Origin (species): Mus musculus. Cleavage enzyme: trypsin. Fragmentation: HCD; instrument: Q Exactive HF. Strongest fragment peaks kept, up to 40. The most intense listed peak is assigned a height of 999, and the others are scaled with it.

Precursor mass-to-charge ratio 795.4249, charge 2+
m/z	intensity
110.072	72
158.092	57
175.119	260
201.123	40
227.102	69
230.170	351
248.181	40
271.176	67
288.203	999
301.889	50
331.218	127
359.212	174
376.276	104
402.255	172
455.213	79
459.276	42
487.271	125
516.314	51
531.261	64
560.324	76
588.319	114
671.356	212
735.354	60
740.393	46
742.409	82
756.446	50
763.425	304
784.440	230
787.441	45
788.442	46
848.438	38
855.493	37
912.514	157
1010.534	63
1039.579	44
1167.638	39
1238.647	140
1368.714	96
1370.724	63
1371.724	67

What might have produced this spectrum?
{"(tmt)-EQTM(ox)LPELDLR": "firm, 99%"}

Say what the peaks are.
288.203 y2, 230.170 whole tag, 763.425 precursor-CH4SO++, 175.119 y1, 784.440 b5-CH4SO, 671.356 b4-CH4SO, 359.212 b1, 1238.647 b9-CH4SO, 331.218 a1, 487.271 b2, 588.319 b3, 742.409 y6, 455.213 internal PELD, 560.324 a3, 227.102 internal PE, 271.176 y2-NH3, 1010.534 b7-CH4SO, 735.354 b4, 158.092 y1-NH3, 516.314 y4, 1039.579 y9-CH4SO, 459.276 a2, 1167.638 y10-CH4SO, 848.438 b5, 855.493 y7

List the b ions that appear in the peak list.
b1, b2, b3, b4 and b5.

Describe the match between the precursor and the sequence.
The calculated m/z is 795.4240, so the error is +1.2 ppm.